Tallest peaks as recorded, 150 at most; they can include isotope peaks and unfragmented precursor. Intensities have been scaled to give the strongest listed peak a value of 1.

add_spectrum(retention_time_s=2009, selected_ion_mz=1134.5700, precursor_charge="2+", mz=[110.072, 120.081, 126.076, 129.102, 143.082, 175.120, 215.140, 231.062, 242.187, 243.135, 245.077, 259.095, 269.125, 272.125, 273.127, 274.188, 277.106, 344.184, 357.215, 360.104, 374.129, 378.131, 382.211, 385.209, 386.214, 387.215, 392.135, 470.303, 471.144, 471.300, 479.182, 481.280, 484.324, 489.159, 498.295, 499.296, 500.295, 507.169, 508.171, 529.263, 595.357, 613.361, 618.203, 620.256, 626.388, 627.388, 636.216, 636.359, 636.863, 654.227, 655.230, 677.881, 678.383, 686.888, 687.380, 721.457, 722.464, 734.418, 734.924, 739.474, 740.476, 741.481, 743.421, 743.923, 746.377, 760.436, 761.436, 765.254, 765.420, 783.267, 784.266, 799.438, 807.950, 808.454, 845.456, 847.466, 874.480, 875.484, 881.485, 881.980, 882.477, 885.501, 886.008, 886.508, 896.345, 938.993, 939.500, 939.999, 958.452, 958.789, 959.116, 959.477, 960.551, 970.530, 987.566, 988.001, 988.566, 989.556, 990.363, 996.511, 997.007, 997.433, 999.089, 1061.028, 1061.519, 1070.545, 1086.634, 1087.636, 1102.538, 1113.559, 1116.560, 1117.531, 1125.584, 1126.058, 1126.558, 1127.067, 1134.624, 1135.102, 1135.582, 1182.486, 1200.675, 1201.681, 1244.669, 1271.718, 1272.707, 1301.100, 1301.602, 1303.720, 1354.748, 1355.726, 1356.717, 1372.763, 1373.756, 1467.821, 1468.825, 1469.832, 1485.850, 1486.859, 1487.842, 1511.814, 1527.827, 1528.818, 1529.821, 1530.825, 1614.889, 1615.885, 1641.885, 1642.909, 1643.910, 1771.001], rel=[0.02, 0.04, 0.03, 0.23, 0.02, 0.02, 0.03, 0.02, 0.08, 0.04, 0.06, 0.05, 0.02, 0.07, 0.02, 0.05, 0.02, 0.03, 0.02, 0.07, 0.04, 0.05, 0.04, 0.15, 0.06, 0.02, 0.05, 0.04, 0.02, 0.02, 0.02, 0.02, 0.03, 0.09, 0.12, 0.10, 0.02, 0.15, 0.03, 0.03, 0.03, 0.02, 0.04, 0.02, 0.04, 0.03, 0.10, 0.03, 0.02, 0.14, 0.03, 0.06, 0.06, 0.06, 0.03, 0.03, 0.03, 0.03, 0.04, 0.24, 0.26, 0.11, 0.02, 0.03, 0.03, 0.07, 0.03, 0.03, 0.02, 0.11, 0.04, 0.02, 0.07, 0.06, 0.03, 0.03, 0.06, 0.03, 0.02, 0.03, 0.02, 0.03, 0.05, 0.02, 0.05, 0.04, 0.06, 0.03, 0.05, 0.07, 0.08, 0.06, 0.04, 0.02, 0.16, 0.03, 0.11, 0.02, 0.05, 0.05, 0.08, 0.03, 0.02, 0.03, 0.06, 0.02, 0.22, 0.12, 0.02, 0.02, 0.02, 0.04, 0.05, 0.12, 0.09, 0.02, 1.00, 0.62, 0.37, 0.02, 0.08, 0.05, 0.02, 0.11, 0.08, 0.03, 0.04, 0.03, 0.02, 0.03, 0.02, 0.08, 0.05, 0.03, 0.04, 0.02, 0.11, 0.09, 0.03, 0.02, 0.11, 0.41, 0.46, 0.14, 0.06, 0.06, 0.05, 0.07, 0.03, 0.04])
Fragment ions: 120.081 = immonium F; 242.187 = b2; 259.095 = y2-H2O; 277.106 = y2; 344.184 = internal TIE; 360.104 = internal DDE; 378.131 = internal FDD; 392.135 = y3; 484.324 = b5; 507.169 = internal EFDD; 508.171 = internal EFDD+i; 595.357 = b6-H2O; 613.361 = b6; 636.216 = y5-H2O; 636.359 = b12^2; 636.863 = b12^2+i; 654.227 = y5; 655.230 = y5+i; 677.881 = b13-H2O^2; 678.383 = b13-H2O^2+i; 686.888 = b13^2; 734.418 = b14-H2O^2; 734.924 = b14-NH3^2; 743.421 = b14^2; 743.923 = b14^2+i; 760.436 = b7; 761.436 = b7+i; 765.254 = y6-H2O; 783.267 = y6; 784.266 = y6+i; 799.438 = b15-NH3^2; 807.950 = b15^2; 808.454 = b15^2+i; 874.480 = b8; 875.484 = b8+i; 881.485 = b16^2; 881.980 = b16^2+i; 882.477 = b16^2+2i; 896.345 = y7; 938.993 = b17^2; 939.500 = b17^2+i; 939.999 = b17^2+2i; 970.530 = b9-NH3; 987.566 = b9; 988.001 = b18-NH3^2; 988.566 = b9+i; 996.511 = b18^2; 997.007 = b18^2+i; 1061.028 = b19^2; 1086.634 = b10; 1087.636 = b10+i; 1126.058 = precursor-NH3^2; 1126.558 = precursor-NH3^2+i; 1127.067 = precursor-NH3^2+2i; 1182.486 = y10; 1200.675 = b11; 1201.681 = b11+i; 1271.718 = b12; 1354.748 = b13-H2O; 1355.726 = b13-NH3; 1356.717 = b13-NH3+i; 1372.763 = b13; 1373.756 = b13+i; 1467.821 = b14-H2O; 1468.825 = b14-NH3; 1469.832 = b14-NH3+i; 1485.850 = b14; 1486.859 = b14+i; 1614.889 = b15; 1615.885 = b15+i
Best hit: LKGGKEFNIVNATIEFDDEE
Probability correct: 90%
Not ruled out: none
Modified residues: none; Precursor mass error: +13.1 ppm; Matched intensity: 37%; From protein: Hydrogenase maturation factor HypA (hypA, Q6M0H0); Taxon: Methanococcus maripaludis; Measured neutral mass: 2267.125 Da
Likely co-fragmented peptide: AAELLKIPENQVLSASTGVIGR (2+), giving 143.082 = b2; 175.120 = y1; 272.125 = b3; 385.209 = b4; 498.295 = b5; 626.388 = b6; 739.474 = b7; 847.466 = y9; 960.551 = y10

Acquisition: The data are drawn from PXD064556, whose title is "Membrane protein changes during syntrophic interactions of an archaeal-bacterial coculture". Organisms in this study: Nitratidesulfovibrio vulgaris str. Hildenborough and Methanococcus maripaludis S2. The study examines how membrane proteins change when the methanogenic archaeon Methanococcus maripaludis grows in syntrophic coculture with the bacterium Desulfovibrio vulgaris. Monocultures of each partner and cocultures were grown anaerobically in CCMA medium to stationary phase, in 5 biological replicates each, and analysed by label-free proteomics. Sample conditions: treatment: monoculture; material: whole cells; medium: CCMA medium, anaerobic, 37 °C; time: stationary phase. Protease used: trypsin. The measurements used Orbitrap Exploris 480 as the mass spectrometer and HCD for fragmentation.